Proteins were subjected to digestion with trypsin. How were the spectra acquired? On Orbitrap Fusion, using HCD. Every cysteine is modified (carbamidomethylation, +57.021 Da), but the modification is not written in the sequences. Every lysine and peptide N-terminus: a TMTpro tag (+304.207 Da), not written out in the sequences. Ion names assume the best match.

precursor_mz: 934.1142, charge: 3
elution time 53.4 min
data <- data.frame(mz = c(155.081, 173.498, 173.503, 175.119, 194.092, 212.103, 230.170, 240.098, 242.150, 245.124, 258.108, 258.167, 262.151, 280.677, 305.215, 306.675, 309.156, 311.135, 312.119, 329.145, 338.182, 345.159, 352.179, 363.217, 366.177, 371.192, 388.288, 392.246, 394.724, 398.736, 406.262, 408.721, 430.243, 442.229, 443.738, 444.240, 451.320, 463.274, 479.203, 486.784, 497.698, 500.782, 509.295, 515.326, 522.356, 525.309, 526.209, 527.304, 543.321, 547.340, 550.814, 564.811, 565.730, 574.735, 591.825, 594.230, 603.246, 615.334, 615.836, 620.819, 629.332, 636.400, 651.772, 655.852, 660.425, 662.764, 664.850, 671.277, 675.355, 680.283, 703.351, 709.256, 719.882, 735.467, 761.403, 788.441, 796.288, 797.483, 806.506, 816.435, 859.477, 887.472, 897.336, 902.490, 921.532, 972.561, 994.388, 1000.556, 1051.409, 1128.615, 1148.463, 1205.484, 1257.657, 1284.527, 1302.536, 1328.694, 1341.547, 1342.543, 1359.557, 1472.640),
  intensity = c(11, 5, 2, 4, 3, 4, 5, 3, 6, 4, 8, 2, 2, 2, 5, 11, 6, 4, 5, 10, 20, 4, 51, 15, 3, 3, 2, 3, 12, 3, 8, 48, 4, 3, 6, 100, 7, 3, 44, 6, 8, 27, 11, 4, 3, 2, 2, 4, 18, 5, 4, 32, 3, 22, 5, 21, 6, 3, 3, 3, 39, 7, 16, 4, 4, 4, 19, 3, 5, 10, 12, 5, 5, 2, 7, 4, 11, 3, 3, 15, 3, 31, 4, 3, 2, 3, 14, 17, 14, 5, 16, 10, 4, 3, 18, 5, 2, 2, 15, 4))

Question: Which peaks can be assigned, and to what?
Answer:
y1 +R	175.119
y2 +S	262.151
y4 +GC	479.203
y5 +D	594.230
y6 +D	709.256
y7 +S	796.288
y8 +T	897.336
y9 +P	994.388
y9^2	497.698
y10 +G	1051.409
y10^2	526.209
y11 +P	1148.463
y11^2	574.735
y12 +G	1205.484
y12^2	603.246
y13 +P	1302.536
y13^2	651.772
y14 +G	1359.557
y14^2	680.283
y15 +L	1472.640
b1 +T	406.262
b2 +H	543.321
b3 +C	703.351
b3^2	352.179
b4 +L	816.435
b4^2	408.721
b5 +A	887.472
b5^2	444.240
b6 +L	1000.556
b6^2	500.782
b7 +Q	1128.615
b7^2	564.811
b8 +E	1257.657
b8^2	629.332
b9 +A	1328.694
b9^2	664.850
y2-NH3	245.124
y11-H2O^2	565.730
y13-H2O	1284.527
y14-H2O	1341.547
y14-NH3	1342.543
y14-H2O^2	671.277
b2-H2O	525.309
b8-NH3^2	620.819
a2	515.326
a3	675.355
a4	788.441
a5	859.477
a6	972.561
internal GP	155.081
internal GPG	212.103
internal QE-H2O	240.098
internal LQ	242.150
internal QE	258.108
internal GPGP	309.156
internal QEA-H2O	311.135
internal QEA	329.145
internal CLA	345.159
internal LQE	371.192
internal ALQE	442.229
whole tag	305.215

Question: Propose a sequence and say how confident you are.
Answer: THCLALQEALGPGPGPTSDDGCSR (99%)
Probably co-isolated: LELHQQEQQTLQTDAVNAK, 3+, precursor 934.85. Ions: y1 451.320, y2 522.356, b2 547.340, y3 636.400, b3 660.425, y4 735.467, b4 797.483, y5 806.506, y6 921.532